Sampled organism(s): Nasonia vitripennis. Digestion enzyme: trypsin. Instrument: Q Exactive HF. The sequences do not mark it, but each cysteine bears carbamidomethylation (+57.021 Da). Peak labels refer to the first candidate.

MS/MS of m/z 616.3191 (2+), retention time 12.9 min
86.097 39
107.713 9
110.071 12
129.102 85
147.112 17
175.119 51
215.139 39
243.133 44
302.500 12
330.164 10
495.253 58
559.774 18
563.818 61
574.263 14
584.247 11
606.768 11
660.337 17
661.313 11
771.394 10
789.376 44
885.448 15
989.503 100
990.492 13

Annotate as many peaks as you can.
{"y1 +R": 175.119, "y5": 660.337, "y6 +E": 789.376, "y8 +SI": 989.503, "y8++": 495.253, "y9++ +E": 559.774, "b2 +IE": 243.133, "b3 +S": 330.164, "y7-NH3": 885.448, "a2": 215.139, "immonium L/I": 86.097}

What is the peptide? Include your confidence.
IESIENKNER
ID confidence: very high, 99%

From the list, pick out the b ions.
b2 and b3.

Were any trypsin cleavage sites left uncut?
1 left uncut: after K7.

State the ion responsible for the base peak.
m/z 989.503 is y8: the last 8 residues (SIENKNER), charge 1+.